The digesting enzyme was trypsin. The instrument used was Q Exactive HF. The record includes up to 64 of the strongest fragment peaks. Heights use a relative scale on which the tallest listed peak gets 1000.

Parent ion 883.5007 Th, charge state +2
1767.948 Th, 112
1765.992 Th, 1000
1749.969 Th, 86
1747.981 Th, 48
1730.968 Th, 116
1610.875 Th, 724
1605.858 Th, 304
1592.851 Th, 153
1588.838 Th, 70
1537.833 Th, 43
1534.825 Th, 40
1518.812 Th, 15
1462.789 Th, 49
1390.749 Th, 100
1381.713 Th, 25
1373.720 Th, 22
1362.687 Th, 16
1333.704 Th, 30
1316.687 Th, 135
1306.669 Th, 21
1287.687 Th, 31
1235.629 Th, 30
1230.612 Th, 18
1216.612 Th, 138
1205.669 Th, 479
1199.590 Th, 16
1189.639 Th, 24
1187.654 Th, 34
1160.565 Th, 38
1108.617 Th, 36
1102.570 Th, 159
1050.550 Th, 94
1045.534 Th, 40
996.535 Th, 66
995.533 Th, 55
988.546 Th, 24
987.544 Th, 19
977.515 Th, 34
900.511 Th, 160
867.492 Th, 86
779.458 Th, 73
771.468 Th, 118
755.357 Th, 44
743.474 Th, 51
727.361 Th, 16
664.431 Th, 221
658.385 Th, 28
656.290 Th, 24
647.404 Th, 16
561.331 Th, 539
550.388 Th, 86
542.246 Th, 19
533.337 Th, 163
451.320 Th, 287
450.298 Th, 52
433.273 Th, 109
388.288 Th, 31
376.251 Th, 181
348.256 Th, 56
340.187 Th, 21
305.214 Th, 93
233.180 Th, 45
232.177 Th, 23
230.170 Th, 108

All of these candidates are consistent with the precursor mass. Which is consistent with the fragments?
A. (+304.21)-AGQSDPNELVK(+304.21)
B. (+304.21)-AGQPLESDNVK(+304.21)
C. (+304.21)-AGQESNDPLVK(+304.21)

B
How many b and y ions match? 9 for A, 17 for B and 9 for C.

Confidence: near certain
What each peak is:
  1765.992 parent
  561.331 b3
  1205.669 y8
  451.320 y1
  664.431 y3
  376.251 b1
  533.337 a3
  900.511 b6
  1102.570 b8
  1216.612 b9
  771.468 b5
  433.273 b2
  1390.749 y10
  305.214 intact tag
  550.388 y2
  779.458 y4
  996.535 y6 M+1
  348.256 a1
  995.533 y6
  743.474 a5
  1108.617 y7
  977.515 y6-H2O
  1187.654 y8-H2O
  658.385 b4
  656.290 internal-PLESDN
  1373.720 y10-NH3
  340.187 internal-PLE
  987.544 b7
  542.246 internal-PLESD
  647.404 y3-NH3
  1199.590 b9-NH3